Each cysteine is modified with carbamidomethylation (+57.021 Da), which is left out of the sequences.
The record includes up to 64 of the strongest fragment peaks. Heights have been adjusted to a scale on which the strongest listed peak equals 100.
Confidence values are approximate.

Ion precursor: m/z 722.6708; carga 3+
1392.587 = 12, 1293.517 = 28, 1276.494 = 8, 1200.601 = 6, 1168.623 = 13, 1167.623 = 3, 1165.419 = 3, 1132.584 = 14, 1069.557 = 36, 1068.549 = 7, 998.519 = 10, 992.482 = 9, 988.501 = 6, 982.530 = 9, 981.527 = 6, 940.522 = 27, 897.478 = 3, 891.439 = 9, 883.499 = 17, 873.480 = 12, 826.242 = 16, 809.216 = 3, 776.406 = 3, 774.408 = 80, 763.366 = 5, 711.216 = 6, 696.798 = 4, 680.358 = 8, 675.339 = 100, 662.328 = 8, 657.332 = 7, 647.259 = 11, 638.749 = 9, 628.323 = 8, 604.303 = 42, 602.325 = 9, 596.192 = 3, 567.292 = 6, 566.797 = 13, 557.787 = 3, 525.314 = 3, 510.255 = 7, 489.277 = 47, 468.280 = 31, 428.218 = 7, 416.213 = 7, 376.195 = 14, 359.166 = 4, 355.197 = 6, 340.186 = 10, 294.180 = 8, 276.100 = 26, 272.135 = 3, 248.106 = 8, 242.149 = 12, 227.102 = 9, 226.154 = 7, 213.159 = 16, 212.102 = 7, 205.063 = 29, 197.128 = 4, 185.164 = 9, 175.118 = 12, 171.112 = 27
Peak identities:
  175.118 y1 +R
  376.195 y3 +SN
  489.277 y4 +I
  604.303 y5 +D
  675.339 y6 +A
  774.408 y7 +V
  873.480 y8 +V
  988.501 y9 +D
  226.154 b2 +KP
  355.197 b3 +E
  468.280 b4 +L
  680.358 b6 +PD
  1293.517 b12
  647.259 b12++
  1392.587 b13 +V
  696.798 b13++
  272.135 y2-NH3
  359.166 y3-NH3
  657.332 y6-H2O
  1276.494 b12-NH3
  638.749 b12-NH3++
  171.112 int. VA
  227.102 int. PE
  340.186 int. PEL
  596.192 int. PDGD(-18.01)ND
Proposed sequence: KPELPDGD(-18.01)NDDDVVADISNR, probability 30% or KPELPDGDND(-18.01)DDVVADISNR, probability 30% or KPELPDGDNDD(-18.01)DVVADISNR, probability 30% or none of these, probability 10%
Too few site-determining ions to place the modification firmly.
Taxon: Mus musculus; Precursor neutral mass: 2164.991 Da

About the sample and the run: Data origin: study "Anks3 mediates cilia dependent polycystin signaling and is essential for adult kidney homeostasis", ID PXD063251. Sample: Mus musculus. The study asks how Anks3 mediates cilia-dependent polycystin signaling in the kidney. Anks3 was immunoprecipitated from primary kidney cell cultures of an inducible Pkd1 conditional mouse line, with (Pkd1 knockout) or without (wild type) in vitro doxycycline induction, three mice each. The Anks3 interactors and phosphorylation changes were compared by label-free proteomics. Digestion: trypsin. Spectra from Q Exactive Plus.